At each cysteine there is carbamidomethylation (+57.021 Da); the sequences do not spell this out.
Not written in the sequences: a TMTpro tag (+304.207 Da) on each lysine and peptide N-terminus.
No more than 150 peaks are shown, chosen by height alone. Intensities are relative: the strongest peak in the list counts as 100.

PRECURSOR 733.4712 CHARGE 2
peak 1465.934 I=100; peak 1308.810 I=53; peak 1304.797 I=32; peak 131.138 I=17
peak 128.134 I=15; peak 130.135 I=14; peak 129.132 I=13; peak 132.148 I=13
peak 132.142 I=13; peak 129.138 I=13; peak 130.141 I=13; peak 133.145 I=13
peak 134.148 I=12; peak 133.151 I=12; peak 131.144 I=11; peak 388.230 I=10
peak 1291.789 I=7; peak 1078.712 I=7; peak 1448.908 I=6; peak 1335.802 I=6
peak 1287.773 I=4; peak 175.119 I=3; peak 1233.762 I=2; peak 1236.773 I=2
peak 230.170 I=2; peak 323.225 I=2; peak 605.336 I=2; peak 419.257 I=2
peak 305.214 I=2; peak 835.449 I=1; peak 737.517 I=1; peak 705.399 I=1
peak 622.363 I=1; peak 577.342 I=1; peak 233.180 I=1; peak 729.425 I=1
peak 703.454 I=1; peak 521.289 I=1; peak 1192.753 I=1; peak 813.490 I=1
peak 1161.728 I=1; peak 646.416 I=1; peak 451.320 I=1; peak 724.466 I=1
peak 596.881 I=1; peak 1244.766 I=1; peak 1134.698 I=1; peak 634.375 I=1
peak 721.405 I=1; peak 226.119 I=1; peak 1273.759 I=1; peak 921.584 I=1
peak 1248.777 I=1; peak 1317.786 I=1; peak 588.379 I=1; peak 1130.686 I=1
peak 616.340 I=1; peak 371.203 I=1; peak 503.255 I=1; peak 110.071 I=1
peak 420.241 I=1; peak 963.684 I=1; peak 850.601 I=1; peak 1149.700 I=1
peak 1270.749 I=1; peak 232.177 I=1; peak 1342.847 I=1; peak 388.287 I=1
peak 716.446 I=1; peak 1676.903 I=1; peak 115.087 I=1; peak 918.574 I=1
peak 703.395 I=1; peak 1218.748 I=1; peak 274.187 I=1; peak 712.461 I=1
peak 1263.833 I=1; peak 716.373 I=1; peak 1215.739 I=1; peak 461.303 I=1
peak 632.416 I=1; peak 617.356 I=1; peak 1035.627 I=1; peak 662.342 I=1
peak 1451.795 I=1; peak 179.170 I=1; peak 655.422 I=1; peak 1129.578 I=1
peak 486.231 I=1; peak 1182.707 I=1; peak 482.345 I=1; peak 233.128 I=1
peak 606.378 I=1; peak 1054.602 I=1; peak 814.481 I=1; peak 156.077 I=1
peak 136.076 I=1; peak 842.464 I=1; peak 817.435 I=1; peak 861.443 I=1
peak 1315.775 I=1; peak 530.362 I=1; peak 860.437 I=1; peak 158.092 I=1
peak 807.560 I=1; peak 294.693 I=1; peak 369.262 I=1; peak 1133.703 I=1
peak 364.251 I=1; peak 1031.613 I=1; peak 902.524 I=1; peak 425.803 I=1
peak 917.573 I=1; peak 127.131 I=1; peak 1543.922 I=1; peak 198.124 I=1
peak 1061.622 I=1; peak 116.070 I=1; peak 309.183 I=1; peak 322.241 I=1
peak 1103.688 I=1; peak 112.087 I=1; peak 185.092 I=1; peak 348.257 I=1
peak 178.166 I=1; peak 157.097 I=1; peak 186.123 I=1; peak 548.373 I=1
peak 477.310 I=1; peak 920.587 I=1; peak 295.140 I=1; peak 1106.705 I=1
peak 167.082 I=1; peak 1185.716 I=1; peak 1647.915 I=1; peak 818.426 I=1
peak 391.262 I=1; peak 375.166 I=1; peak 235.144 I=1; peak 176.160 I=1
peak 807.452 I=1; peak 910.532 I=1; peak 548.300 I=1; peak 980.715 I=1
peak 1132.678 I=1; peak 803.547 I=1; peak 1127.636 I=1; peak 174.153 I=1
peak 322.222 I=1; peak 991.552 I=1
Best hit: KIIDNVR
Chance of being right: 0.90
Competing matches: none close
Error: +0.3 ppm | Explained intensity: 64% | Backbone bonds with an ion: 6 of 6 | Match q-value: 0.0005 | Measured neutral mass: 1464.928 Da | Residues whose order the peaks leave open: none
Interpreted peaks: 175.119 is y1 +R | 274.187 is y2 +V | 388.230 is y3 +N | 503.255 is y4 +D | 616.340 is y5 +I | 729.425 is y6 +I | 737.517 is b1 +K | 850.601 is b2 +I | 963.684 is b3 +I | 1078.712 is b4 +D | 1192.753 is b5 +N | 596.881 is b5^2 | 646.416 is b6^2 +V | 158.092 is y1-NH3 | 371.203 is y3-NH3 | 486.231 is y4-NH3 | 724.466 is precursor-H2O^2 | 1465.934 is precursor | 112.087 is imm R-NH3 | 305.214 is tag ion | 127.131 is tag reporter | 128.134 is tag reporter | 129.132 is tag reporter | 129.138 is tag reporter | 130.135 is tag reporter | 130.141 is tag reporter | 131.138 is tag reporter | 131.144 is tag reporter | 132.142 is tag reporter | 132.148 is tag reporter | 133.145 is tag reporter | 133.151 is tag reporter | 134.148 is tag reporter

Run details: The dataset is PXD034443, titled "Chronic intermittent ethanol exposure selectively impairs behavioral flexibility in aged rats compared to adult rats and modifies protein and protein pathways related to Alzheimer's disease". The sample was prepared from Rattus norvegicus. Sample conditions: material: hippocampus; time: aged (70 weeks old at start); tmt mix: ethanol gavage and water gavage rats; fraction: 13. The digest was prepared with trypsin. MS used: Q Exactive HF.